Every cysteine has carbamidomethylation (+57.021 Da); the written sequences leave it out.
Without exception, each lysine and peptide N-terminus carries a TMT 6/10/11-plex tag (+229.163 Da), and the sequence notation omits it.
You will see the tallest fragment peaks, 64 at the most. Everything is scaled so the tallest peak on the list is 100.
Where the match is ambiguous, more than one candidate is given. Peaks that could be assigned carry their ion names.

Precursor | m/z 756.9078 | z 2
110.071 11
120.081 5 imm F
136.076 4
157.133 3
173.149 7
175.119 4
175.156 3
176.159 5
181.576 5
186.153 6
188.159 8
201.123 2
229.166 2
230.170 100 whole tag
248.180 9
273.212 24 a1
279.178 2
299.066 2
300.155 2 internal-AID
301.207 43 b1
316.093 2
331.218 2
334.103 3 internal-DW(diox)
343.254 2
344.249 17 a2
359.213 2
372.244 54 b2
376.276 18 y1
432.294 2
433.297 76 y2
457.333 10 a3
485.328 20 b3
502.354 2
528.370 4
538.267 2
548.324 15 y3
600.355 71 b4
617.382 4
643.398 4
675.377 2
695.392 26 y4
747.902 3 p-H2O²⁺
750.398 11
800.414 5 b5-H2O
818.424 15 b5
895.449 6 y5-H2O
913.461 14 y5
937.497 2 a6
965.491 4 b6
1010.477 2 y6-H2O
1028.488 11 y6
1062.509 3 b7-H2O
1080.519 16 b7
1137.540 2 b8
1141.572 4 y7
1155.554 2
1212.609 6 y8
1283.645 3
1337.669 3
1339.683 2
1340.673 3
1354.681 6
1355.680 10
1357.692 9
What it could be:
1. AAIDW(diox)FDGK	0.90
Modified residues: dioxidation on W5 | Chemical formula: C64[13C]8H107N13[15N]2O20 | Explained intensity: 79% | Bond coverage: 8 of 8 | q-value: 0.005 | Residues the ladder does not order: none

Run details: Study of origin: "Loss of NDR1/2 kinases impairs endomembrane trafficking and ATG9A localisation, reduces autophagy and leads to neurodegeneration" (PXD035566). Derived from Mus musculus. Experimental condition: strain: C57BL/6J background; material: hippocampus; time: postnatal day 20; extract: total proteome (phospho-enrichment flow-through), high-pH reversed-phase fraction; tmt mix: 5 control and 5 Ndr1/2 double knockout hippocampi; fraction: high-pH fraction 4. The sample was digested using trypsin. MS instrument: Orbitrap Eclipse | fragmentation: HCD.